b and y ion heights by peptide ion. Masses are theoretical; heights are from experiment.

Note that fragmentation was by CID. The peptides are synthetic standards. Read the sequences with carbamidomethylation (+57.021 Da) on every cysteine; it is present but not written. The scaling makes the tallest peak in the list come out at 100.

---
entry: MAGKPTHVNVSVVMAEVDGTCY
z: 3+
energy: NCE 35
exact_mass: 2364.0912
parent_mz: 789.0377
moz: [243.131, 260.106, 342.112, 362.184, 388.201, 411.718, 443.159, 468.740, 485.254, 500.181, 518.274, 561.790, 586.302, 611.324, 615.208, 660.858, 714.276, 723.361, 726.379, 761.897, 822.429, 826.418, 843.319, 890.406, 914.356, 933.466, 936.472, 961.977, 989.456, 1012.501, 1035.540, 1045.396, 1053.503, 1082.014, 1117.533, 1122.572, 1144.465, 1221.641, 1243.533, 1320.709, 1330.565, 1429.634, 1451.750, 1522.787, 1543.677, 1642.745, 1750.898]
RelativeIntensity: [1, 1, 18, 1, 1, 2, 3, 3, 3, 6, 7, 5, 7, 31, 26, 57, 32, 21, 50, 69, 2, 72, 21, 5, 16, 54, 2, 21, 15, 100, 3, 19, 14, 11, 54, 1, 10, 1, 1, 1, 2, 1, 1, 1, 1, 1, 1]
assignment: ["b5(2+)", "b3", "y2", "b7(2+)", "b4", "b8(2+)", "y3", "b9(2+)", "b5", "y4", "b10(2+)", "b11(2+)", "b6", "b12(2+)", "y5", "b13(2+)", "y6", "b7", "b14(2+)", "b15(2+)", "b8", "b16(2+)", "y7", "y16(2+)", "y8", "b18(2+)", "b9", "b19(2+)", "y18(2+)", "b20(2+)", "b10", "y9", "y19(2+)", "y20(2+)", "y21(2+)", "b11", "y10", "b12", "y11", "b13", "y12", "y13", "b14", "b15", "y14", "y15", "b17"]

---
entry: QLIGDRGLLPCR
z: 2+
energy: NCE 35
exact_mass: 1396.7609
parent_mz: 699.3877
moz: [242.150, 335.150, 342.195, 355.234, 370.706, 412.255, 427.248, 432.202, 436.250, 522.274, 527.282, 532.317, 545.286, 578.816, 612.332, 635.358, 658.370, 683.383, 715.392, 740.405, 853.489, 871.493, 966.573, 986.520, 1063.626, 1156.625, 1223.656, 1269.710]
RelativeIntensity: [4, 3, 2, 5, 1, 13, 7, 37, 100, 14, 8, 2, 18, 15, 7, 20, 11, 27, 35, 3, 10, 24, 44, 16, 1, 4, 19, 3]
assignment: ["b2", "y2", "b6(2+)", "b3", "b7(2+)", "b4", "b8(2+)", "y3", "y7(2+)", "y9(2+)", "b5", "b10(2+)", "y4", "y10(2+)", "b11(2+)", "y11(2+)", "y5", "b6", "y6", "b7", "b8", "y7", "b9", "y8", "b10", "y10", "b11", "y11"]

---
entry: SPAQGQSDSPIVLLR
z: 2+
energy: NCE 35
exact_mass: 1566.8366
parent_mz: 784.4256
moz: [256.129, 288.203, 384.188, 401.287, 441.209, 500.295, 500.355, 564.325, 569.268, 592.835, 613.440, 656.300, 656.865, 692.383, 710.492, 740.910, 771.327, 797.524, 858.359, 912.551, 955.412, 999.583, 1068.496, 1127.642, 1167.564, 1184.663, 1280.648, 1312.722, 1383.759, 1393.732]
RelativeIntensity: [6, 12, 24, 41, 5, 20, 20, 1, 16, 1, 2, 6, 23, 19, 45, 24, 23, 54, 9, 35, 1, 76, 9, 24, 25, 100, 9, 10, 8, 9]
assignment: ["b3", "y2", "b4", "y3", "b5", "y9(2+)", "y4", "y10(2+)", "b6", "y11(2+)", "y5", "b7", "y12(2+)", "y13(2+)", "y6", "y14(2+)", "b8", "y7", "b9", "y8", "b10", "y9", "b11", "y10", "b12", "y11", "b13", "y12", "y13", "b14"]

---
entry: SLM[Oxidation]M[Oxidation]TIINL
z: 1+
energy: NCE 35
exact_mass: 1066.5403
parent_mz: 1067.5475
moz: [348.159, 359.229, 472.313, 495.194, 573.361, 596.242, 709.326, 720.396, 822.410, 867.431, 936.453, 980.516]
RelativeIntensity: [1, 1, 1, 5, 1, 12, 68, 5, 100, 14, 60, 2]
assignment: ["b3", "y3", "y4", "b4", "y5", "b5", "b6", "y6", "b7", "y7", "b8", "y8"]

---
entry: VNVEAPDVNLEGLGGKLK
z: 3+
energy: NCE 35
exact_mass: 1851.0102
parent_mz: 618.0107
moz: [214.119, 223.160, 260.197, 313.187, 336.724, 388.292, 401.245, 442.230, 445.313, 502.335, 513.267, 610.320, 621.856, 670.383, 672.440, 705.901, 725.346, 770.422, 796.918, 801.483, 819.957, 824.415, 853.460, 876.978, 914.567, 938.458, 1028.610, 1051.542, 1127.678, 1180.584, 1339.758, 1410.795]
RelativeIntensity: [14, 1, 1, 8, 1, 1, 1, 3, 1, 1, 4, 1, 1, 35, 1, 27, 1, 82, 1, 1, 100, 1, 1, 9, 1, 1, 1, 1, 1, 1, 1, 1]
assignment: ["b2", "y4(2+)", "y2", "b3", "y7(2+)", "y3", "y8(2+)", "b4", "y4", "y5", "b5", "b6", "y12(2+)", "y13(2+)", "y7", "y14(2+)", "b7", "y15(2+)", "b16(2+)", "y8", "y16(2+)", "b8", "b17(2+)", "y17(2+)", "y9", "b9", "y10", "b10", "y11", "b11", "y13", "y14"]

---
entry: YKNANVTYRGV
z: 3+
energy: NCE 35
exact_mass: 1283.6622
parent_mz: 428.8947
moz: [136.074, 166.108, 175.108, 203.608, 239.126, 247.640, 292.166, 296.148, 298.164, 345.682, 347.698, 396.206, 404.719, 406.208, 477.246, 494.272, 497.259, 555.788, 561.307, 584.299, 591.289, 595.320, 690.357, 694.388, 791.405, 808.431]
RelativeIntensity: [4, 1, 1, 1, 1, 5, 4, 9, 39, 39, 13, 29, 1, 1, 2, 84, 2, 2, 4, 4, 16, 100, 17, 8, 1, 1]
assignment: ["immonium Y", "y3(2+)", "y2", "b3(2+)", "b4(2+)", "y4(2+)", "b2", "b5(2+)", "y5(2+)", "b6(2+)", "y6(2+)", "b7(2+)", "y7(2+)", "b3", "b4", "y4", "y9(2+)", "b9(2+)", "y10(2+)", "b10(2+)", "b5", "y5", "b6", "y6", "b7", "y7"]